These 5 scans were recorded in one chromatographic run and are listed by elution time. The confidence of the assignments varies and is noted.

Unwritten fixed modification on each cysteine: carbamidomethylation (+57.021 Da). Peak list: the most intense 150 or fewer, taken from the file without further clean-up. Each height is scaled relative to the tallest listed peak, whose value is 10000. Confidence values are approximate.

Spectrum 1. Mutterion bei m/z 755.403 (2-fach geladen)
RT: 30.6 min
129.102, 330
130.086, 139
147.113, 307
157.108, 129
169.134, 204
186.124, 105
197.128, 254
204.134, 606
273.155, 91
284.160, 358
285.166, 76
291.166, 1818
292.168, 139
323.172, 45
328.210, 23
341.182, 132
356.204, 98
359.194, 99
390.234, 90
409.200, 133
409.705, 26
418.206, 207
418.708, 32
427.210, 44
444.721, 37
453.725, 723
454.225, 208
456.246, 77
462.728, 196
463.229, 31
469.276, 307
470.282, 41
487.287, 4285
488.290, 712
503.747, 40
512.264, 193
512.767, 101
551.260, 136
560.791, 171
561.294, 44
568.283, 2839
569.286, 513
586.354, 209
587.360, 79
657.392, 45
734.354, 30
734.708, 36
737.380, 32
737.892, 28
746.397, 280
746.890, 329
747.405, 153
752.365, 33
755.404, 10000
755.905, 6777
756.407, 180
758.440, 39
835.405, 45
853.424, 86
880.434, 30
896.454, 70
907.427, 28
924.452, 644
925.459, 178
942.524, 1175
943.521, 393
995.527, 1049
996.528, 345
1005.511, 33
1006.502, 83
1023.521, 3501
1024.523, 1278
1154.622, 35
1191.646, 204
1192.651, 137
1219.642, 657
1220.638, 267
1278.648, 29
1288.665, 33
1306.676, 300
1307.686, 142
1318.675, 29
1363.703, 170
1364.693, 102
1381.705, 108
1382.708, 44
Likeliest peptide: no reliable match
Precursor neutral mass: 1508.791 Da

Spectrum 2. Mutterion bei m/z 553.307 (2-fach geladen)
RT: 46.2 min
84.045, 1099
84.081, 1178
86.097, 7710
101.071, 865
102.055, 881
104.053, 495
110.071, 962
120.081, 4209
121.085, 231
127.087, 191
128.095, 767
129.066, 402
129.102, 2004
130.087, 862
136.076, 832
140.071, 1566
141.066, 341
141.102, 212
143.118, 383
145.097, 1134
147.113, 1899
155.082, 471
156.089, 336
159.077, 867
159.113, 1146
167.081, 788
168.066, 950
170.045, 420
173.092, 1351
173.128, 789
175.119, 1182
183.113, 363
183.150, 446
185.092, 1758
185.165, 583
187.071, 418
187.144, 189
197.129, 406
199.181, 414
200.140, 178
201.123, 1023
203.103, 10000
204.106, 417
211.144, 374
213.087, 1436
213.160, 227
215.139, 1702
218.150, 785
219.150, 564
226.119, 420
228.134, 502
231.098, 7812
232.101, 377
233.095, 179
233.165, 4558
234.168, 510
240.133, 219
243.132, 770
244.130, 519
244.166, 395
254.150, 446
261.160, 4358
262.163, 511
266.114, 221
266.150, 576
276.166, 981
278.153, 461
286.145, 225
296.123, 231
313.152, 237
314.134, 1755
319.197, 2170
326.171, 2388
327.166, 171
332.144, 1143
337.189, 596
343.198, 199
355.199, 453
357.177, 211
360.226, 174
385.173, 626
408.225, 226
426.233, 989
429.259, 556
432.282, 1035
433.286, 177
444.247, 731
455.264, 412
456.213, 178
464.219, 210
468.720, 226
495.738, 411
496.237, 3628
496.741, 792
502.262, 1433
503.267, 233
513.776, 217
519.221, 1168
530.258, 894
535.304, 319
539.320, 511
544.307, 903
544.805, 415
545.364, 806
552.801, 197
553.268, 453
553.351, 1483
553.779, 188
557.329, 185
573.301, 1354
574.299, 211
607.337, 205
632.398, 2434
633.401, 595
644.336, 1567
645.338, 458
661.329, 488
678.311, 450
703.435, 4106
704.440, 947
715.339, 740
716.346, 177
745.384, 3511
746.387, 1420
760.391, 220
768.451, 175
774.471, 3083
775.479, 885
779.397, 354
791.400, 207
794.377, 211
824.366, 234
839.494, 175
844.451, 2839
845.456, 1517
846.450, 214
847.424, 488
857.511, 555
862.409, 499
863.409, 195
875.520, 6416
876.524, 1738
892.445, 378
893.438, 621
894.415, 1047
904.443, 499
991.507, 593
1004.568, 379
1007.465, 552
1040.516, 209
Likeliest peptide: IFVTAAPETR at M+1
ID confidence: 99%
Elemental formula: C50H81N13O15; Calculated monoisotopic mass: 1103.5975 Da; Cleavages seen: 7 of 9; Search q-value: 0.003; Precursor neutral mass: 1104.599 Da (M+1 peak)
Fragment matches:
* 86.097 = imm L/I
* 233.165 = a2
* 261.160 = b2
* 120.081 = imm F
* 745.384 = y7
* 844.451 = y8
* 644.336 = y6
* 845.456 = y8 isotope
* 502.262 = y4
* 746.387 = y7 isotope
* 573.301 = y5
* 175.119 = y1
* 84.045 = imm E-H2O
* 276.166 = y2
* 102.055 = imm E
* 244.130 = int. TAA
* 262.163 = b2 isotope
* 234.168 = a2 isotope
* 645.338 = y6 isotope
* 226.119 = int. TAA-H2O
* 503.267 = y4 isotope
* 121.085 = imm F isotope
* 240.133 = int. AAP
* 343.198 = int. VTAA
* 360.226 = b3

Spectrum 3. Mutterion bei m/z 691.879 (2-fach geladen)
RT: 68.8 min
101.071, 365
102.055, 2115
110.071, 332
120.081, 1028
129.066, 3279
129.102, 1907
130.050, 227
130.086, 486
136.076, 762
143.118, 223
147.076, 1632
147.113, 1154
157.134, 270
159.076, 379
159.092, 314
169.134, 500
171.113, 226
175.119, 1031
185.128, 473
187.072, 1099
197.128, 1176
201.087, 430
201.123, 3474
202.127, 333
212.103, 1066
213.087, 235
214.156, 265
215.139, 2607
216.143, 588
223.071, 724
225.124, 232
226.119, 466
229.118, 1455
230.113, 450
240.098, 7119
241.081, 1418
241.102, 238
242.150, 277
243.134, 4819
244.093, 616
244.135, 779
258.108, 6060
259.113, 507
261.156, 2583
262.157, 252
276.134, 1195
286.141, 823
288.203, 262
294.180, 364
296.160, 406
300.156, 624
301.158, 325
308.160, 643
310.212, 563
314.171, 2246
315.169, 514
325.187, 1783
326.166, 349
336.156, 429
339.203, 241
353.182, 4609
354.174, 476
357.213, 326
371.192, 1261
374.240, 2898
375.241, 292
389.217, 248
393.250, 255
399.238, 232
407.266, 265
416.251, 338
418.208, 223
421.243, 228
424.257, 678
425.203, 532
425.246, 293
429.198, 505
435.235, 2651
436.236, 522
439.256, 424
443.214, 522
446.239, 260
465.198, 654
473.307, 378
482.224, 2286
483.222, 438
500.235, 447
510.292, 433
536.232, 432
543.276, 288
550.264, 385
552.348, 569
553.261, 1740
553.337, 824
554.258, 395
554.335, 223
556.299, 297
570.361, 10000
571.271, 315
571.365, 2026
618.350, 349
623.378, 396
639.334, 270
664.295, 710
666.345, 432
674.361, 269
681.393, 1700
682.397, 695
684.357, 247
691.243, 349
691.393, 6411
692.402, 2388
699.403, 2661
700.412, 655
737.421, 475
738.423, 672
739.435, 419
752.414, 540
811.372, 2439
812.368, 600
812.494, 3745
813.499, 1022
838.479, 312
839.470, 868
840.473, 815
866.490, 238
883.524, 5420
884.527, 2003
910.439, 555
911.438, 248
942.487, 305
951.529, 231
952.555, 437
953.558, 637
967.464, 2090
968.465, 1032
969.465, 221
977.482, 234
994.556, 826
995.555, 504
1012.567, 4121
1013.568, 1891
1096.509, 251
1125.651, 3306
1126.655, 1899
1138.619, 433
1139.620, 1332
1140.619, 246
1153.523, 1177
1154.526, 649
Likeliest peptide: no reliable match
Precursor neutral mass: 1381.743 Da

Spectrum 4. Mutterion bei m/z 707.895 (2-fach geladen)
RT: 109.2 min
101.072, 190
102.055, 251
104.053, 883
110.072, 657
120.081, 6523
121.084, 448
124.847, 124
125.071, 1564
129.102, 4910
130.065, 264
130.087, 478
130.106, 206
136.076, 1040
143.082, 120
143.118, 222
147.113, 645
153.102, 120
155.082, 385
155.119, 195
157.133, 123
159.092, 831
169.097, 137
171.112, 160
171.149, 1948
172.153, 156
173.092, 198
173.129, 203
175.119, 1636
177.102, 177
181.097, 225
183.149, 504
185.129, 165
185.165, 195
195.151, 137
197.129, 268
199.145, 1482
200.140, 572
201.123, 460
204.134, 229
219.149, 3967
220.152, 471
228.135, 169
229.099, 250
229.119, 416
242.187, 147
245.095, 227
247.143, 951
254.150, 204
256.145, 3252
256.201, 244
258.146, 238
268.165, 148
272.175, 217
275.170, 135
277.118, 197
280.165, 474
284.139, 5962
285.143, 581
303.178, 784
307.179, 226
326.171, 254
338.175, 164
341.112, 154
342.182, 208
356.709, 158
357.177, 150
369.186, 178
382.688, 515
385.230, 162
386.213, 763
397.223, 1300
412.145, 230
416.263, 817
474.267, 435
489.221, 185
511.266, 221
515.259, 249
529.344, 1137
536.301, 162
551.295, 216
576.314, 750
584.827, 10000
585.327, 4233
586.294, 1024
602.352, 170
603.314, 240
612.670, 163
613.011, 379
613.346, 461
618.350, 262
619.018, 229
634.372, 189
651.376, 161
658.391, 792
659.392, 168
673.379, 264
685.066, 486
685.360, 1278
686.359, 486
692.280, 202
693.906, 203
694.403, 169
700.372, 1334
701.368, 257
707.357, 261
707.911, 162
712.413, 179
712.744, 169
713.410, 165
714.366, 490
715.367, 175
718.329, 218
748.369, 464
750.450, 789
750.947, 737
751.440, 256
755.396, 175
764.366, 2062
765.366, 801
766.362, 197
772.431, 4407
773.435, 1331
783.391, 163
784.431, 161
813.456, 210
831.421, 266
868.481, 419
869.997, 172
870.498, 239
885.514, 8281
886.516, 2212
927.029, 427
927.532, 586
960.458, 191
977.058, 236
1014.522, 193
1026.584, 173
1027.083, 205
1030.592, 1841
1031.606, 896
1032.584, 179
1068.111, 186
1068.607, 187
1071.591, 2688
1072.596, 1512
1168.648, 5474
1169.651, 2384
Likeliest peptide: unidentified
Precursor neutral mass: 1413.775 Da

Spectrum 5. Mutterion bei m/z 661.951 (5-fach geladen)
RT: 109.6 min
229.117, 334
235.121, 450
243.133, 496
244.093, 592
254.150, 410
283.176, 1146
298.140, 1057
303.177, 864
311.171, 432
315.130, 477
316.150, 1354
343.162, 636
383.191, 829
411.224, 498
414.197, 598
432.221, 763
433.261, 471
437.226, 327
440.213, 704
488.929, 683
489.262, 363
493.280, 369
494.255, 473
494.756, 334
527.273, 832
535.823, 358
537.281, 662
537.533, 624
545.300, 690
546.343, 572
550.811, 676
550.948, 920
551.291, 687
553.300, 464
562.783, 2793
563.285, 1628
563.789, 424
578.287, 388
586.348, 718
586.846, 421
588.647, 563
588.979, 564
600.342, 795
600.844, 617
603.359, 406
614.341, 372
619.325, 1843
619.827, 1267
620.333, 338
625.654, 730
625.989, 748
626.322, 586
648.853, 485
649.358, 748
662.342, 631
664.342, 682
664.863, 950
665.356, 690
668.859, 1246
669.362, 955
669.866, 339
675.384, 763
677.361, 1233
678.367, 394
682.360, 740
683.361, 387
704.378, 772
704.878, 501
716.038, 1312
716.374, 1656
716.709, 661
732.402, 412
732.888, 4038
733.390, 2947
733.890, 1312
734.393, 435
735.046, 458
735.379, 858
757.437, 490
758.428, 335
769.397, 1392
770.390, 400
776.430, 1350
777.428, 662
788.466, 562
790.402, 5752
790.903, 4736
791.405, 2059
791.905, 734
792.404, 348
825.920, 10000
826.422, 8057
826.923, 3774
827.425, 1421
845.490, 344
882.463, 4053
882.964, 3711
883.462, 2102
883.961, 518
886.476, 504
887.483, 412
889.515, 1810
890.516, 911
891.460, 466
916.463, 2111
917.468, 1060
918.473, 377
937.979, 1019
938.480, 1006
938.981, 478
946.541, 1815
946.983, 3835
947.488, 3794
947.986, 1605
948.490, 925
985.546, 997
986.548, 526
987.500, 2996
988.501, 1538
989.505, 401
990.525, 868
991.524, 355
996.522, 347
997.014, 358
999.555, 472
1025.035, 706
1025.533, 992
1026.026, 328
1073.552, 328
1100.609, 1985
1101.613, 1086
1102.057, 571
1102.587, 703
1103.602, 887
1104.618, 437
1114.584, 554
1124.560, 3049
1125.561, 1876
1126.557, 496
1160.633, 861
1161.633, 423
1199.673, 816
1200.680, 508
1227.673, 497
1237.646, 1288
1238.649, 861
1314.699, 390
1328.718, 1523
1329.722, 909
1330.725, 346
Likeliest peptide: DVVIEPHVVIGPGVEIADGAVIHAFSHLEGAR at M+2
ID confidence: 90%
Elemental formula: C149H235N41O44; Calculated monoisotopic mass: 3302.7412 Da; Cleavages seen: 21 of 31; Precursor neutral mass: 3304.719 Da (M+2 peak)
Fragment matches:
* 825.920 = y16++
* 826.422 = y16++ isotope
* 790.402 = b7
* 882.463 = y17++
* 732.888 = y14++
* 946.983 = y18++
* 947.488 = y18++ isotope
* 826.923 = y16++ 2nd isotope
* 882.964 = y17++ isotope
* 1124.560 = y10
* 987.500 = y9
* 733.390 = y14++ isotope
* 562.783 = y10++
* 916.463 = y8
* 883.462 = y17++ 2nd isotope
* 791.405 = b7 isotope
* 1125.561 = y10 isotope
* 619.325 = y11++
* 716.374 = y21+++ isotope
* 563.285 = y10++ isotope
* 947.986 = y18++ 2nd isotope
* 988.501 = y9 isotope
* 827.425 = y16++ 3rd isotope
* 769.397 = y7
* 716.038 = y21+++
* 733.890 = y14++ 2nd isotope
* 1237.646 = y11
* 619.827 = y11++ isotope
* 668.859 = y12++
* 917.468 = y8 isotope
* 937.979 = y18-H2O++
* 938.480 = y18-H2O++ isotope
* 1025.533 = y20++ isotope
* 669.362 = y12++ isotope
* 948.490 = y18++ 3rd isotope
* 550.948 = y16+++
* 303.177 = y3
* 1238.649 = y11 isotope
* 735.379 = y22+++ isotope
* 527.273 = y15+++
* 383.191 = int. PGVE
* 704.378 = y13++
* 432.221 = y4
* 682.360 = y6
* 1025.035 = y20++
* 545.300 = y5
* 488.929 = y14+++
* 716.709 = y21+++ 2nd isotope
* 343.162 = int. DGAV
* 244.093 = int. ADG
* 546.343 = int. PHVVI
* 1102.057 = y22++
* 588.979 = y17+++ isotope
* 588.647 = y17+++
* 883.961 = y17++ 3rd isotope
* 704.878 = y13++ isotope
* 243.133 = int. IE
* 1126.557 = y10 2nd isotope
* 938.981 = y18-H2O++ 2nd isotope
* 315.130 = int. ADGA
* 494.255 = y9++
* 735.046 = y22+++
* 235.121 = int. PH
* 734.393 = y14++ 3rd isotope
* 311.171 = int. GPGV
* 563.789 = y10++ 2nd isotope
* 254.150 = int. PGV
* 603.359 = int. PHVVIG
* 989.505 = y9 2nd isotope
* 683.361 = y6 isotope
* 918.473 = y8 2nd isotope
* 489.262 = y14+++ isotope
* 792.404 = b7 2nd isotope
* 996.522 = y19++
* 669.866 = y12++ 2nd isotope
* 620.333 = y11++ 2nd isotope
* 494.756 = y9++ isotope
* 229.117 = int. VE
* 1026.026 = y20++ 2nd isotope
* 1073.552 = y21++

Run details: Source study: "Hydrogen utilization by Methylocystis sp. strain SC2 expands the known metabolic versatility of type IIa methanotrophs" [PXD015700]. Taxonomy: Methylocystis hydrogenophila. The sample: strain: SC2; material: cells. Enzyme used for proteolysis: trypsin. Run on Q Exactive.